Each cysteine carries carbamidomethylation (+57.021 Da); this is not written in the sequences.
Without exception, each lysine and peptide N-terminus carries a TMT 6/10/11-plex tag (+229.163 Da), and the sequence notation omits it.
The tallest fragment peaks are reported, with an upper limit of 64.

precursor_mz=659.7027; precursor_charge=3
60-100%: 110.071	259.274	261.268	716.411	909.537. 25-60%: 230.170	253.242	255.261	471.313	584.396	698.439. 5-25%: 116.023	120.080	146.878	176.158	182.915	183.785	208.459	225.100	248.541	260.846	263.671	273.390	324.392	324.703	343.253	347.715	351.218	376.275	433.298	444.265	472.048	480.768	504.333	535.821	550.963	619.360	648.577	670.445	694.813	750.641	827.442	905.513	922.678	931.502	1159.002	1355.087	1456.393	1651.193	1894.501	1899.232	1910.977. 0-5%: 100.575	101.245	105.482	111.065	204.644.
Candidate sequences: {"LQLNPNHSQPDAGK": "99%"}
Intensity explained: 47%; Bonds covered: 11 of 13; Protein match: Uncharacterized protein (MGAL_10B006241, A0A8B6E8U4); Position in protein: 161-174; Protein's organism: Mytilus galloprovincialis; Precursor neutral mass: 1976.086 Da; Order not fixed by the main ion series: P5-N6, S8-Q9
Ions assigned: 110.071 (imm. H) | 225.100 (internal-HS) | 230.170 (whole tag) | 343.253 (b1) | 376.275 (y1) | 433.298 (y2) | 471.313 (b2) | 504.333 (y3) | 584.396 (b3) | 619.360 (y4) | 670.445 (a4) | 698.439 (b4) | 716.411 (y5) | 827.442 (y6-NH3) | 909.537 (b6) | 931.502 (y7)

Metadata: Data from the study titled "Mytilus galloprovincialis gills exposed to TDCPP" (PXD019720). Sample source (organism): Mytilus galloprovincialis. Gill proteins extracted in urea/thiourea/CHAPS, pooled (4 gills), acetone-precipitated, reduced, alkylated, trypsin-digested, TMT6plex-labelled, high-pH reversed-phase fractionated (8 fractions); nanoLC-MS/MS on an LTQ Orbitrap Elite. Sample details: run type: fraction series; material: gills; mixed conditions: control, solvent control (acetone) and TDCPP 10 µg/L at 7 and 28 days; extract: high pH reversed-phase peptide fraction; fraction: fraction 5. The proteins underwent trypsin digestion. MS used: LTQ Orbitrap Elite.